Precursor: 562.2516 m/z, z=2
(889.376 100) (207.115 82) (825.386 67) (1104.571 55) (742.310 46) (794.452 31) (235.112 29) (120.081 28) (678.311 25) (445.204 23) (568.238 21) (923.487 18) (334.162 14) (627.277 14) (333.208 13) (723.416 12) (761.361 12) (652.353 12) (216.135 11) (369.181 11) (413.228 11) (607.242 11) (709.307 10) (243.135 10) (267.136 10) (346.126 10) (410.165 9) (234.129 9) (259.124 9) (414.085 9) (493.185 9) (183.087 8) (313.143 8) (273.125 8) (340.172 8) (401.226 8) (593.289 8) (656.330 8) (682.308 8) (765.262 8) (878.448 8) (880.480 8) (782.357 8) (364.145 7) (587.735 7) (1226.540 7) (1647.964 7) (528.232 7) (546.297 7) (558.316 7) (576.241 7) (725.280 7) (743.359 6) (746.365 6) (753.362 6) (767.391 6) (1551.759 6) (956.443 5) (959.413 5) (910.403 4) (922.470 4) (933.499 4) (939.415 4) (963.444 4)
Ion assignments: 333.208 is y(3) | 627.277 is y(5) | 742.310 is y(6) | 889.376 is y(7) | 235.112 is b(2) | 216.135 is y(2)-H2O | 678.311 is y(6)-CH4SO | 725.280 is y(6)-NH3 | 207.115 is a(2) | 120.081 is imm. F
Candidates:
- SFFDM(ox)M(ox)VSK | fairly confident, 95%
Mods: oxidation on M5 and oxidation on M6; Molecular formula: C49H74N10O16S2; Theoretical neutral mass: 1122.4726 Da; Mass error: +14.3 ppm; Cleavages seen: 4 of 8; Order not shown by the fragments: S1-F2, V7-K9

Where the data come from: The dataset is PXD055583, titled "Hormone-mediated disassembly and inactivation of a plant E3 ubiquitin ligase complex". The sample is from Arabidopsis thaliana. Proteolysis: trypsin. The mass spectrometer used for acquisition was TripleTOF 5600.